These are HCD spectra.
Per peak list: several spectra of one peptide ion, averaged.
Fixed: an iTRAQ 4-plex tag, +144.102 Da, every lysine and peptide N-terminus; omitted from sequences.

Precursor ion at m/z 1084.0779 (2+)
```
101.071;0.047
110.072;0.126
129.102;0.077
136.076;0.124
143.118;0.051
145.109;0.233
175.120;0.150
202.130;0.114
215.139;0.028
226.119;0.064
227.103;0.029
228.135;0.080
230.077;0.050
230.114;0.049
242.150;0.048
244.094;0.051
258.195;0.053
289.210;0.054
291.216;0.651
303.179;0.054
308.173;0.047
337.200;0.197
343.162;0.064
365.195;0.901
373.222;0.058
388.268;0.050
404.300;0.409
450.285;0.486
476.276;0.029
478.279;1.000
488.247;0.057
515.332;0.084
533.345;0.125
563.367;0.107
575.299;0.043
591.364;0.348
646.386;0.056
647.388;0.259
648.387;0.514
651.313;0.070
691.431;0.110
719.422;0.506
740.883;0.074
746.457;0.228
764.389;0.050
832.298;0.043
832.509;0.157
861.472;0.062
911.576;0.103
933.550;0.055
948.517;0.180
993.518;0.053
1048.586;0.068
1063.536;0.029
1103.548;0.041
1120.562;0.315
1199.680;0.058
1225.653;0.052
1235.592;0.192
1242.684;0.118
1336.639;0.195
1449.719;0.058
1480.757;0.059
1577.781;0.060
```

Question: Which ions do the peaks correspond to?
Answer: 136.076 immonium Y, 145.109 intact tag, 202.130 b(1), 215.139 int IT, 242.150 int LGA, 244.094 int NE, 291.216 y(1), 337.200 a(2), 343.162 int VNE, 365.195 b(2), 404.300 y(2), 450.285 a(3), 478.279 b(3), 515.332 y(3)-H2O, 533.345 y(3), 563.367 a(4), 591.364 b(4), 647.388 y(4), 648.387 b(5), 691.431 a(6), 719.422 b(6), 746.457 y(5), 832.509 b(7), 861.472 y(6), 933.550 b(8), 948.517 y(7), 1063.536 y(8), 1103.548 y(9)-NH3, 1120.562 y(9)

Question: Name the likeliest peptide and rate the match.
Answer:
* GYILGAITNGDSDVNEIK	99%

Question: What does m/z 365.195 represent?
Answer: The ion at m/z 365.195 is b(2), corresponding to the first 2 residues (GY), charge 1+.

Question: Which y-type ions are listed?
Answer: y1, y2, y3, y4, y5, y6, y7, y8 and y9.